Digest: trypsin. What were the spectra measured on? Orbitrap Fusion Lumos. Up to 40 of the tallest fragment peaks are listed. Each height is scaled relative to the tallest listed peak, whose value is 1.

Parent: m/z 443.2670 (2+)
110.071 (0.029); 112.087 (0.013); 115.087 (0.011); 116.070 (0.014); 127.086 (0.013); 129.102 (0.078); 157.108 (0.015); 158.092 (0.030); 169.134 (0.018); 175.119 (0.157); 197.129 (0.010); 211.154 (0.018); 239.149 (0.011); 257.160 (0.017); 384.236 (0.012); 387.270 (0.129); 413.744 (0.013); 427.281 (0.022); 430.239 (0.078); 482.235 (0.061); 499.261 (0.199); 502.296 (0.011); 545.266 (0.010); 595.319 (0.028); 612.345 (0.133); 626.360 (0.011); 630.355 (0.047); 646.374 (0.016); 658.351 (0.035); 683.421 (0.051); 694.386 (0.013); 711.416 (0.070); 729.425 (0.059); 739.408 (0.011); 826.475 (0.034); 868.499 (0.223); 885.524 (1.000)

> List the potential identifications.
RVQDLVR
Match probability: 0.99

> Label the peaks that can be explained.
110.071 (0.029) none; 112.087 (0.013) immonium R-NH3; 115.087 (0.011) none; 116.070 (0.014) none; 127.086 (0.013) none; 129.102 (0.078) none; 157.108 (0.015) y1-H2O; 158.092 (0.030) y1-NH3; 169.134 (0.018) none; 175.119 (0.157) y1; 197.129 (0.010) none; 211.154 (0.018) none; 239.149 (0.011) b2-NH3; 257.160 (0.017) y2-NH3; 384.236 (0.012) b3; 387.270 (0.129) y3; 413.744 (0.013) none; 427.281 (0.022) none; 430.239 (0.078) none; 482.235 (0.061) b4-NH3; 499.261 (0.199) b4; 502.296 (0.011) y4; 545.266 (0.010) none; 595.319 (0.028) b5-NH3; 612.345 (0.133) b5; 626.360 (0.011) none; 630.355 (0.047) y5; 646.374 (0.016) none; 658.351 (0.035) none; 683.421 (0.051) a6; 694.386 (0.013) b6-NH3; 711.416 (0.070) b6; 729.425 (0.059) y6; 739.408 (0.011) none; 826.475 (0.034) none; 868.499 (0.223) none; 885.524 (1.000) prec

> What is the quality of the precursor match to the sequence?
Error +0.3 ppm vs. calculated m/z 443.2669.

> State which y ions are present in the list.
y1, y3, y4, y5 and y6.

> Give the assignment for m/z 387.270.
Ion y3 is the peak at m/z 387.270: the last 3 residues (LVR), charge 1+.

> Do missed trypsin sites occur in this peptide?
After R1; 1 in total.